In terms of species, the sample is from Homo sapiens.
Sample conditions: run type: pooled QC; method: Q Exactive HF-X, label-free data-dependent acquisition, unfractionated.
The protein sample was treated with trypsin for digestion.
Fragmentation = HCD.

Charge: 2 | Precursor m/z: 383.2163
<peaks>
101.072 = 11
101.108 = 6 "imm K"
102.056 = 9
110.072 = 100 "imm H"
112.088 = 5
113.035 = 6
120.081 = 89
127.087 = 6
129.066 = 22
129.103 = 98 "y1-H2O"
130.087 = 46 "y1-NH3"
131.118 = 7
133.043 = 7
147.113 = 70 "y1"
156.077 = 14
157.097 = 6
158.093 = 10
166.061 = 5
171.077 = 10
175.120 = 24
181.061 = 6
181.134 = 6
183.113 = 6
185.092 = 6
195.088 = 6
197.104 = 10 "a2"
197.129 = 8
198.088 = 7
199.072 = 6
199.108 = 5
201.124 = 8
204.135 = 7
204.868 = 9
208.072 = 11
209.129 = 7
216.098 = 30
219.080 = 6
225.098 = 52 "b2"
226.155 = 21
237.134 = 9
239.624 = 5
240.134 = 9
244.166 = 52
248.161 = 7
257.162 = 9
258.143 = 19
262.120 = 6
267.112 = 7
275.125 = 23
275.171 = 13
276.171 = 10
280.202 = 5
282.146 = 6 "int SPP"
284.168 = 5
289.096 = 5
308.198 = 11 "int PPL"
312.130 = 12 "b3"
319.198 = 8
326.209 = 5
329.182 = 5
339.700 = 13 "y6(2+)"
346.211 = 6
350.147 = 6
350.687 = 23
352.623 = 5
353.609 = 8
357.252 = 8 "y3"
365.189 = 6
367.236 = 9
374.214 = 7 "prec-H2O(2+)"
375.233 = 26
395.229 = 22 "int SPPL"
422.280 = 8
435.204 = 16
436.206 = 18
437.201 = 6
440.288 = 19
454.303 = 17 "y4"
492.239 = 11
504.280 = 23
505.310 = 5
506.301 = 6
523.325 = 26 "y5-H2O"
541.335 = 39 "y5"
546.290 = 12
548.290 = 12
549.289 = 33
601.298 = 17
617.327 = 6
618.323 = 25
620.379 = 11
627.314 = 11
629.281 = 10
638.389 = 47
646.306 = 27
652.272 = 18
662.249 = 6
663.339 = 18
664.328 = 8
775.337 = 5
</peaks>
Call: SHSPPLK (95%)
Share of listed intensity explained: 34% | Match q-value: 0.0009 | Species: Homo sapiens | Observed mass: 764.418 Da | Residues the ladder does not order: P5-L6